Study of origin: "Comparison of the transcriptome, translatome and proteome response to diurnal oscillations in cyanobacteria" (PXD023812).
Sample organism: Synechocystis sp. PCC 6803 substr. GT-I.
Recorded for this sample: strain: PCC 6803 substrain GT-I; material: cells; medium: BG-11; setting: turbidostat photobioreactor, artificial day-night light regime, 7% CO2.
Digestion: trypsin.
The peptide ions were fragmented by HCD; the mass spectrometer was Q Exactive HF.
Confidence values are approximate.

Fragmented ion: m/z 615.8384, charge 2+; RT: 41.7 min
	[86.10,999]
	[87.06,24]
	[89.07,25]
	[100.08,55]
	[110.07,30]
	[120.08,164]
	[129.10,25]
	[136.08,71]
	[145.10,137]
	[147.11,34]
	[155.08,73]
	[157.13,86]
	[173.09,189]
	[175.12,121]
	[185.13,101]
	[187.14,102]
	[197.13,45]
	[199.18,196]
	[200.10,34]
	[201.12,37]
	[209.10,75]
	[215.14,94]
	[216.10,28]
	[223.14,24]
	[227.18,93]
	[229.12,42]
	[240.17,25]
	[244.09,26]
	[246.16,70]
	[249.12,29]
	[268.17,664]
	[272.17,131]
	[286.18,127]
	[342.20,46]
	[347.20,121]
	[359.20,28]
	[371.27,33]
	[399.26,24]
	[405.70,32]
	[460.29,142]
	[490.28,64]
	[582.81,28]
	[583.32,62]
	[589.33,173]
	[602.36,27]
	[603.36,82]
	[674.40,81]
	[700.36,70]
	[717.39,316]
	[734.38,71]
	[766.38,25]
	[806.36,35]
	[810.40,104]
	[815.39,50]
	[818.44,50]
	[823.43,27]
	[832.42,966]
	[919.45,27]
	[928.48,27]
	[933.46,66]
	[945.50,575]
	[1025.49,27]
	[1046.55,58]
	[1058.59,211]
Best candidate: ATLLDQELTAR (very strong)
Precursor mass error: +0.6 ppm
Bonds covered: 9 of 10
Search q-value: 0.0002
Protein: Prenyl transferase (preA, P72580)
Position in protein: 59-69
Observed mass: 1229.662 Da
Annotation:
- y1, 175.12
- y2, 246.16
- y3, 347.20
- y4, 460.29
- y5, 589.33
- y6, 717.39
- y6^2+, 359.20
- y7, 832.42
- y8, 945.50
- y9, 1058.59
- b2, 173.09
- b3, 286.18
- b4, 399.26
- y6-NH3, 700.36
- y7-NH3, 815.39
- y8-NH3, 928.48
- b2-H2O, 155.08
- b3-H2O, 268.17
- a2, 145.10
- a4, 371.27
- TL-CO internal, 187.14
- TL-H2O internal, 197.13
- LL-CO internal, 199.18
- LD-CO internal, 201.12
- TL internal, 215.14
- DQ-CO internal, 216.10
- LL internal, 227.18
- LD internal, 229.12
- DQ internal, 244.09
- LLD internal, 342.20
- immonium L/I, 86.10